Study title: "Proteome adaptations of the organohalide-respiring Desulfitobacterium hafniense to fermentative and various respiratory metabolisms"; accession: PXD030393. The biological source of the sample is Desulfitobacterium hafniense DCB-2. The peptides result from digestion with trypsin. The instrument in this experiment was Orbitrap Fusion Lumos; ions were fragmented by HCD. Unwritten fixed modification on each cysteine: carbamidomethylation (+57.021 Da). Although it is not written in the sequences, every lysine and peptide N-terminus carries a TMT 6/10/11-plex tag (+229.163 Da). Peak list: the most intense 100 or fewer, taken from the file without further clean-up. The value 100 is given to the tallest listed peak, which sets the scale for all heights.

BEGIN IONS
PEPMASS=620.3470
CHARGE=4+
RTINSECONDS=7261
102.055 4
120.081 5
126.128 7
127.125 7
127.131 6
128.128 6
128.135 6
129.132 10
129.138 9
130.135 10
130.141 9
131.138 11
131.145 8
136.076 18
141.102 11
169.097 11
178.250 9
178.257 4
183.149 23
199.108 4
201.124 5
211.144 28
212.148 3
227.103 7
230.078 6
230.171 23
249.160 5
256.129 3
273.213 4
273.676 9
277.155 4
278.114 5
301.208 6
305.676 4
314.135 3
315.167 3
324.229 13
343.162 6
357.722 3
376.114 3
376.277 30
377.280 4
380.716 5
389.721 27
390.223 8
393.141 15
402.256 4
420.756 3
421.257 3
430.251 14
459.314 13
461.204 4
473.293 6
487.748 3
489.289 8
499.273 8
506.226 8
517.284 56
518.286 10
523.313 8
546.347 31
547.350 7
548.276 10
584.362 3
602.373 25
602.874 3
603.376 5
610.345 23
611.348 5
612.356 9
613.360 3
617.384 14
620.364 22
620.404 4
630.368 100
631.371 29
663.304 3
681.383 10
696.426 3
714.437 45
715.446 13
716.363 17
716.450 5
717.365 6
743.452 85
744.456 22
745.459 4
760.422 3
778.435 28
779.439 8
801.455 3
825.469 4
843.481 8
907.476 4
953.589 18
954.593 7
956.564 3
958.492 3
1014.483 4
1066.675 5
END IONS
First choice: AESLIPLLYNDLEPASM(+15.99)K (99%)
Modified residues: oxidation on M17; Calculated monoisotopic mass: 2477.3493 Da; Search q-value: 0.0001; Organism: Desulfitobacterium hafniense; Observed mass: 2477.359 Da; Stretches of unproven order: P6-L7, Y9-L12
Annotation:
y1 376.277
y2 523.313
y3 610.345
y3 2+ 305.676
y4 681.383
y5 778.435
y5 2+ 389.721
y6 907.476
b1 301.208
b2 430.251
b3 517.284
b4 630.368
b5 743.452
b7 953.589
b8 1066.675
y2-CH4SO 459.314
y3-CH4SO 546.347
y3-CH4SO 2+ 273.676
y4-CH4SO 617.384
y5-CH4SO 714.437
y5-H2O 760.422
y5-CH4SO 2+ 357.722
y5-H2O 2+ 380.716
y6-CH4SO 843.481
y7-CH4SO 956.564
b3-H2O 499.273
b4-H2O 612.356
a1 273.213
a2 402.256
a3 489.289
a4 602.373
int PA-CO 141.102
int PA 169.097
int IP-CO 183.149
int EP-CO 199.108
int SL 201.124
int IP 211.144
int EP 227.103
int ND 230.078
int LY-CO 249.160
int PAS 256.129
int LY 277.155
int YN 278.114
int LIP 324.229
int NDL 343.162
int YND 393.141
int LYND 506.226
int PLLYND 716.363
immonium E 102.055
immonium Y 136.076
whole tag 230.171
reporter 126.128
reporter 127.125
reporter 127.131
reporter 128.128
reporter 128.135
reporter 129.132
reporter 129.138
reporter 130.135
reporter 130.141
reporter 131.138
reporter 131.145
int IP 13C 212.148
y1 13C 377.280
y5 2+ 13C 390.223
b3 13C 518.286
y3-CH4SO 13C 547.350
a4 13C 603.376
y3 13C 611.348
b4-H2O 13C 613.360
b4 13C 631.371
y5-CH4SO 13C 715.446
y5-CH4SO 13C2 716.450
int PLLYND 13C 717.365
b5 13C 744.456
b5 13C2 745.459
y5 13C 779.439
b7 13C 954.593